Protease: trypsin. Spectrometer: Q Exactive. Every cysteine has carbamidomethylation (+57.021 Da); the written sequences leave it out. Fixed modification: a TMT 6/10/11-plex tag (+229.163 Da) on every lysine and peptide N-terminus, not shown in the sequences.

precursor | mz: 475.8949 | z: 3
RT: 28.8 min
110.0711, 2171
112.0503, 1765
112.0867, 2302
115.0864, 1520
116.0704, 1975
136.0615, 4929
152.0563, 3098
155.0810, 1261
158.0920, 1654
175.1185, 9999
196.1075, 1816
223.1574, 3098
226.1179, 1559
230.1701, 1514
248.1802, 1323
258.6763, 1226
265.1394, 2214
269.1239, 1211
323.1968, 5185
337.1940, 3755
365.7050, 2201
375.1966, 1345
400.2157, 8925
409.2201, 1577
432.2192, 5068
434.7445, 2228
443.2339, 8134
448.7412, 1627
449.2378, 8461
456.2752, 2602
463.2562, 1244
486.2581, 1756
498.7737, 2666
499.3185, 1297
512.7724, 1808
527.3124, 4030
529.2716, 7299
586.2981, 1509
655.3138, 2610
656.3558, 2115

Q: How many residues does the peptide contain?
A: A total of 11 residues.

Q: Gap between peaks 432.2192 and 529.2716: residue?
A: Gap: 97.0524 | Match: proline (P) | Residue mass: 97.0528

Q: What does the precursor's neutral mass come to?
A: First m/z − 1.00728, then × 3: 1424.663 Da.

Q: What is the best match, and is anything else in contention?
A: RSAEGS(+79.97)PGAER
Est. probability: 99%

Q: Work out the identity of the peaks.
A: 112.0867 -> immonium R-17 | 155.0810 -> internal PG | 158.0920 -> y1-17 | 175.1185 -> y1 | 226.1179 -> internal PGA | 230.1701 -> tag ion | 265.1394 -> y5^2 | 337.1940 -> b4^2 | 365.7050 -> b5^2 | 375.1966 -> y3 | 400.2157 -> b6-98^2 | 432.2192 -> y4 | 443.2339 -> prec-98^3 | 448.7412 -> b7-98^2 | 456.2752 -> b2-17 | 512.7724 -> b9-98^2 | 527.3124 -> b3-17 | 529.2716 -> y5 | 655.3138 -> y7-98 | 656.3558 -> b4-17

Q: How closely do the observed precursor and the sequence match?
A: The theoretical m/z is 475.8943, which gives an error of +1.2 ppm.

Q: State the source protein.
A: A-kinase anchor protein 5 (AKAP5, P24588), residues 17 to 27.

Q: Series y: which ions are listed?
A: y1, y3, y4 and y5.